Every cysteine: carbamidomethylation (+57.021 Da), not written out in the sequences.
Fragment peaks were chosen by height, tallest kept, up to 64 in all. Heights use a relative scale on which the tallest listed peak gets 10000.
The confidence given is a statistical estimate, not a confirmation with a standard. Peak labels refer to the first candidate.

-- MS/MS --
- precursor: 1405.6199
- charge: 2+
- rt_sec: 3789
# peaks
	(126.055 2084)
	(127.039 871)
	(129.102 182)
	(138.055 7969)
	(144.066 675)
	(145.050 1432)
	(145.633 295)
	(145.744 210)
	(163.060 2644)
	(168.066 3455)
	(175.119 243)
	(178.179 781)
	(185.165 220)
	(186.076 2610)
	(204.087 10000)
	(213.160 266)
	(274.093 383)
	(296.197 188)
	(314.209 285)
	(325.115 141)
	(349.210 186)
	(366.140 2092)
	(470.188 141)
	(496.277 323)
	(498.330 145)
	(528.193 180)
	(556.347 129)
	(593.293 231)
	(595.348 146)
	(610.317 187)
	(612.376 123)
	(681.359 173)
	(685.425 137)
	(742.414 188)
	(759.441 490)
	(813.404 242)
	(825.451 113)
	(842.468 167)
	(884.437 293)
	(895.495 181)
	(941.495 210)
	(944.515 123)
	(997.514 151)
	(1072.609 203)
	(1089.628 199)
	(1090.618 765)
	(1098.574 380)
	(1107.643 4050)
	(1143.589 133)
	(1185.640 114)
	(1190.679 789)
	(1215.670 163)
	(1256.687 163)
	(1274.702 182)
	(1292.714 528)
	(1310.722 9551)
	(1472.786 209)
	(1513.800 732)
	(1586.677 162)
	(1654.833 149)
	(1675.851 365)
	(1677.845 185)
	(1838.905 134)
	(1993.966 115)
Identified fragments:
ion	m/z
y3	349.21
y4	496.28
y5	610.32
y6	681.36
y8	895.50
b2	213.16
b3	314.21
b5	498.33
b6	612.38
b7	759.44
y1-H2O	129.10
y5-NH3	593.29
b3-H2O	296.20
b6-NH3	595.35
b7-NH3	742.41
b8-H2O	842.47
b9-NH3	944.52
a2	185.17
HexNAc fragment	138.06
HexNAc fragment	144.07
HexNAc-2H2O	168.07
HexNAc-H2O	186.08
HexNAc	204.09
HexHexNAc	366.14
Hex2HexNAc	528.19
Y0	1107.64
Y1	1310.72
Y2	1513.80
Y3	1675.85
Putative peptide: VLTLAN[Glycan:HexNAc2Hex8]FTTK
Conf.: probable
Lower-ranked matches: none in contention
PTMs: an N-glycan of composition HexNAc2Hex8 on N6 | Formula: C115H192N14O65 | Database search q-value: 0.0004 | Protein: Thy-1 membrane glycoprotein (Thy1, P01831) | Protein positions: 89-98 | Protein's organism: Mus musculus | Residues whose order the peaks leave open: V1-L2, T8-K10

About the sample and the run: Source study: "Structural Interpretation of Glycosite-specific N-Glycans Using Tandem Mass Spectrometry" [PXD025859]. The sample: organism: Mus musculus; material: brain; treatment: hexosaminidase. Proteins were digested with trypsin. Fragment spectra were generated by HCD and measured on Orbitrap Fusion Lumos.